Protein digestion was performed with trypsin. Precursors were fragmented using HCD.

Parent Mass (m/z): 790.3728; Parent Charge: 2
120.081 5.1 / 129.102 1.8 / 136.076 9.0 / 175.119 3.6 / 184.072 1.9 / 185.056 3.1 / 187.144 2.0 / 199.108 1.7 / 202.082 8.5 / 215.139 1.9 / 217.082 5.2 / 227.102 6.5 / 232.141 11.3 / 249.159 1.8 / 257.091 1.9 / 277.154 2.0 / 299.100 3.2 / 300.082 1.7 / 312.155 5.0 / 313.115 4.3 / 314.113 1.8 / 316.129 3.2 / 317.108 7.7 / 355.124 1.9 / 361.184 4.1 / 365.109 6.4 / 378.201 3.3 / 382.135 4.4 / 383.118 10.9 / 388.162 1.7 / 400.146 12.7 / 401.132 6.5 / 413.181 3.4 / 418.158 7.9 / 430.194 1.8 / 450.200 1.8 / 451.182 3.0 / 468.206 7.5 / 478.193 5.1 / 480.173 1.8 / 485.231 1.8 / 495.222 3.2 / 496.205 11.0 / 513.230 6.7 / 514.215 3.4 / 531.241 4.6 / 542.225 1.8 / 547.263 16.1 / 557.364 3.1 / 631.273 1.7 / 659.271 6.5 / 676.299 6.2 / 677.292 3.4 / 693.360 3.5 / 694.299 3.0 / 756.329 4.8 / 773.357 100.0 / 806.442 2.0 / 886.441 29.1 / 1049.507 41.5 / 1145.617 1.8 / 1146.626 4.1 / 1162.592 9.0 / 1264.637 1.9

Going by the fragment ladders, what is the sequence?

From precursor m/z 790.3728 and charge 2+, the neutral mass comes to 1578.731 Da.

y-ion series, C-terminus onward, starting at 19.018 (water plus a proton):
y1 175.119: +156.101 = R
y2 232.141: +57.022 = G
y3 361.184: +129.043 = E
y4 547.263: +186.079 = W
y5 676.299: +129.036 = E
y6 773.357: +97.058 = P
y7 886.441: +113.084 = L/I
y8 1049.507: +163.066 = Y
y9 1162.592: +113.085 = L/I
Delta (MH+ - last y): 417.15 = a gap of unknown composition

From a start of one proton (1.007), the b ions read from the N-terminal end:
b2 202.082: +201.075 = perhaps N + S (order unknown)
b3 317.108: +115.026 = D
b4 418.158: +101.050 = T
b5 531.241: +113.083 = L/I
b6 694.299: +163.058 = Y

From these steps alone: [201.075]DTLYLPEWEGR. L is written for L/I.

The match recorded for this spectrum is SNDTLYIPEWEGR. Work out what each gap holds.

- SN: calculated 201.075, observed 201.075
The peptide's calculated mass is 1578.731 Da.

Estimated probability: 99%
Peak identities:
m/z 175.119: y(1)
m/z 232.141: y(2)
m/z 361.184: y(3)
m/z 547.263: y(4)
m/z 676.299: y(5)
m/z 773.357: y(6)
m/z 886.441: y(7)
m/z 1049.507: y(8)
m/z 1162.592: y(9)
m/z 202.082: b(2)
m/z 317.108: b(3)
m/z 418.158: b(4)
m/z 531.241: b(5)
m/z 694.299: b(6)
m/z 659.271: y(5)-17
m/z 756.329: y(6)-17
m/z 184.072: b(2)-18
m/z 185.056: b(2)-17
m/z 299.100: b(3)-18
m/z 300.082: b(3)-17
m/z 400.146: b(4)-18
m/z 401.132: b(4)-17
m/z 513.230: b(5)-18
m/z 514.215: b(5)-17
m/z 187.144: int TL-28
m/z 199.108: int PE-28
m/z 215.139: int TL
m/z 217.082: int DT
m/z 227.102: int PE
m/z 249.159: int LY-28
m/z 277.154: int LY
m/z 316.129: int EW
m/z 378.201: int TLY
m/z 413.181: int PEW
m/z 542.225: int PEWE
m/z 136.076: imm. Y